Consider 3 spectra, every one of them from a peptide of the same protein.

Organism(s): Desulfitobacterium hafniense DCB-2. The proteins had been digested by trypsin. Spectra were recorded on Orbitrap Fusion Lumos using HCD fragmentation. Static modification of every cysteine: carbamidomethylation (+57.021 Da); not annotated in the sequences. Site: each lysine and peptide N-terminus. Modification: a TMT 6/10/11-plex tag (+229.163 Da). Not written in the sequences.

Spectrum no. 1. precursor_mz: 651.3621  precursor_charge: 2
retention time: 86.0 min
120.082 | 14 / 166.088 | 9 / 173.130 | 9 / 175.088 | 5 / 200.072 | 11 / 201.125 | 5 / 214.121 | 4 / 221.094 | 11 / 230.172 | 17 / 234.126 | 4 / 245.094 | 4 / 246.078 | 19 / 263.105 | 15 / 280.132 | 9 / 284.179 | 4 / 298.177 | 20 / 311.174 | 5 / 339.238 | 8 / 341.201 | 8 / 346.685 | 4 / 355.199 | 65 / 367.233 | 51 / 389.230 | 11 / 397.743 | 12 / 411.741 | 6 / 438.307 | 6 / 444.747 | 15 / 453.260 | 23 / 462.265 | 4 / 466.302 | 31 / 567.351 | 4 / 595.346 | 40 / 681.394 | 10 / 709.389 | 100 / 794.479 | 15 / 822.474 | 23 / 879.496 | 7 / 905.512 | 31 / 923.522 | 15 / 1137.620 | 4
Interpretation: HVENITVNF
Conf.: confident, 99%
Peak identities: immonium F 120.082 | y1 166.088 | internal TV-CO 173.130 | internal TV 201.125 | internal VN 214.121 | intact tag 230.172 | y2-NH3 263.105 | y2 280.132 | a1 339.238 | b4-NH3++ 346.685 | b4++ 355.199 | b1 367.233 | b5++ 411.741 | a2 438.307 | b6-H2O++ 453.260 | b6++ 462.265 | b2 466.302 | a3 567.351 | b3 595.346 | a4 681.394 | b4 709.389 | a5 794.479 | b5 822.474 | b6-H2O 905.512 | b6 923.522

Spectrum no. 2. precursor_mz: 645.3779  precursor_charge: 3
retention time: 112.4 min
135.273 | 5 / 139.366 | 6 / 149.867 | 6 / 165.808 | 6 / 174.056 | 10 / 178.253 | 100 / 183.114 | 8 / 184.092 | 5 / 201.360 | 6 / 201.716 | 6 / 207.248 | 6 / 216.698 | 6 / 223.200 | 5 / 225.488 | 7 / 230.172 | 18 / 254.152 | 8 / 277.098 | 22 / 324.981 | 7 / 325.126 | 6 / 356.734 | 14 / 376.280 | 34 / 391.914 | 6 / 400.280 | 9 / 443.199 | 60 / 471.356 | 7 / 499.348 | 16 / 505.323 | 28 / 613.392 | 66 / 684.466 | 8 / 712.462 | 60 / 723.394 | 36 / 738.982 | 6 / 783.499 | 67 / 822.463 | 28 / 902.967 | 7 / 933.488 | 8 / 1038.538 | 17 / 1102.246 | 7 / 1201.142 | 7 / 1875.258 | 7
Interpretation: LGVNVALSEVW(+31.99)EK
Conf.: probable, 90%
Peak identities: intact tag 230.172 | y1 376.280 | b2 400.280 | a3 471.356 | b3 499.348 | y2 505.323 | b4 613.392 | a5 684.466 | b5 712.462 | y3 723.394 | b6 783.499 | y4 822.463 | y5-H2O 933.488 | y6 1038.538

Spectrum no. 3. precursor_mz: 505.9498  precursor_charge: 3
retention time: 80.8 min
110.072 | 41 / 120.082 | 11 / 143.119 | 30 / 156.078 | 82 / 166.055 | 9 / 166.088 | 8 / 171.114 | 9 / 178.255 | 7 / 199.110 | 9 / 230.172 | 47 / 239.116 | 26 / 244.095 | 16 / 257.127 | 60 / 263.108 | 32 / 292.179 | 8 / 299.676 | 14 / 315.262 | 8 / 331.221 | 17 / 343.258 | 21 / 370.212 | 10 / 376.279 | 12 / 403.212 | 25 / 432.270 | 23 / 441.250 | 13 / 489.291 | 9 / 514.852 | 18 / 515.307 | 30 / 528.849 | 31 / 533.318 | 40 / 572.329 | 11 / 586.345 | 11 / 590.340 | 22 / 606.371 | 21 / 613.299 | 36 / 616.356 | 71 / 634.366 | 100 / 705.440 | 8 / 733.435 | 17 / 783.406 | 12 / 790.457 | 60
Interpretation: TTTTVGLGDALTH
Conf.: confident, 99%
Peak identities: immonium H 110.072 | internal GL-CO 143.119 | y1 156.078 | internal GL 171.114 | intact tag 230.172 | y2-H2O 239.116 | internal GDA 244.095 | y2 257.127 | b1 331.221 | y3 370.212 | b2 432.270 | y4 441.250 | b3-H2O 515.307 | b3 533.318 | a4 606.371 | y6 613.299 | b4-H2O 616.356 | b4 634.366 | a5 705.440 | b5 733.435 | y8 783.406 | b6 790.457

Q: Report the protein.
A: Formate--tetrahydrofolate ligase 2 (fhs2, Q24ZZ8).

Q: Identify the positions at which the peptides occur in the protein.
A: TTTTVGLGDALTH (74-86), HVENITVNF (365-373), LGVNVALSEVWEK (402-414).

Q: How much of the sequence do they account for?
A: 35 of its 558 residues (6%).